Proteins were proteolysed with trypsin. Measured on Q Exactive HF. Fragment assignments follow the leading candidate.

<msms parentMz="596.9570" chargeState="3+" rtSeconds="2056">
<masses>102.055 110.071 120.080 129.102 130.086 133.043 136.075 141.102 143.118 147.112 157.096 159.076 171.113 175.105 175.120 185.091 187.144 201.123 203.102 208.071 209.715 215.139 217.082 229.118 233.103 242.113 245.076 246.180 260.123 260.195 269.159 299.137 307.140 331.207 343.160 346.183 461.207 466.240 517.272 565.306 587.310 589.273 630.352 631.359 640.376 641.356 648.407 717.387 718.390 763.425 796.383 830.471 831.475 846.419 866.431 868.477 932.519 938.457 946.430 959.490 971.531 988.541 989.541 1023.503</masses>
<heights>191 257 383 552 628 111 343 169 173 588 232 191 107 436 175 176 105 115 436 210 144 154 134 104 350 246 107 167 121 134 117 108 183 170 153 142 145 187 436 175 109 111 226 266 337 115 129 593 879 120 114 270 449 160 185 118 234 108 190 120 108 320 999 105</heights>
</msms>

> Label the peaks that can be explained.
y(1) 147.112, y(2) 260.195, y(3)++ 187.144, y(5) 648.407, y(6) 763.425, b(4) 466.240, b(5) 565.306, y(1)-H2O 129.102, y(1)-NH3 130.086, immonium E 102.055, immonium H 110.071, immonium F 120.080, immonium C(cam) 133.043

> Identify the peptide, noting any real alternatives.
KEHAVEGDC[Carbamidomethyl]DFQLLK [confident]

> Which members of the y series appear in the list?
y1, y2, y3, y5 and y6.